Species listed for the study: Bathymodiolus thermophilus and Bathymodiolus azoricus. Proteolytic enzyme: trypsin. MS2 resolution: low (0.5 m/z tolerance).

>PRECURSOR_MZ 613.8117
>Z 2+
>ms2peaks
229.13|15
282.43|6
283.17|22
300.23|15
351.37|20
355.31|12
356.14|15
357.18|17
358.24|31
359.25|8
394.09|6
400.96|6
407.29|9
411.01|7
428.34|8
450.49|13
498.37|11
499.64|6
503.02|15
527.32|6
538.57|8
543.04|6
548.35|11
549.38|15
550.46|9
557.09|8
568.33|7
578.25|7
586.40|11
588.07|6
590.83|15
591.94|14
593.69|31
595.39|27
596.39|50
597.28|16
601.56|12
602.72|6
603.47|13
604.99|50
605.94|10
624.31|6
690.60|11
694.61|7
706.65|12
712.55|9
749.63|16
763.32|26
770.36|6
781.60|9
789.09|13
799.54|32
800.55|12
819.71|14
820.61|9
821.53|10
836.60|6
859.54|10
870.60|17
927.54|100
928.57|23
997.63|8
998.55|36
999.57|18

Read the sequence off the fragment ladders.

The precursor's neutral mass is 1225.609 Da, given m/z 613.8117 and charge 2+.

y series | from C-terminus | start H2O + H+ (19.018):
y(n) 351.37: +332.35 = a gap (residues unknown)
y(n) 549.38: +198.01 = a gap consistent with P + T, or V + V
y(n) 712.55: +163.17 = Y
y(n) 799.54: +86.99 = S
y(n) 870.60: +71.06 = A
y(n) 927.54: +56.94 = G
y(n) 998.55: +71.01 = A
Between the last y ion and the whole peptide (MH+): 228.07 = a gap consistent with D + L/I, or E + V, or M + P, or N + N

The b series goes from the N-terminus, and its starting value is a proton (1.007):
b2 229.13: +228.12 = a gap consistent with D + L/I, or E + V, or M + P, or N + N
b3 300.23: +71.10 = A
b4 357.18: +56.95 = G
b5 428.34: +71.16 = A

Together the steps give [gap 228.12]AGASY[gap 198.01][gap 332.35], with each open stretch written as its mass.

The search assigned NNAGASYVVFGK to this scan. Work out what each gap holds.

- NN: calculated 228.086, observed 228.12
- VV: calculated 198.137, observed 198.01
- FGK: calculated 332.185, observed 332.35
Peptide mass: 1225.609 Da (calculated).

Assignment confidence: 99%
Ion assignments: 229.13 is b2 | 283.17 is b3-NH3 | 300.23 is b3 | 351.37 is y3 | 357.18 is b4 | 428.34 is b5 | 549.38 is y5 | 557.09 is y11²⁺ | 604.99 is p-H2O²⁺ | 712.55 is y6 | 799.54 is y7 | 800.55 is y7 isotope | 859.54 is b9-NH3 | 870.60 is y8 | 927.54 is y9 | 928.57 is y9 isotope | 998.55 is y10 | 999.57 is y10 isotope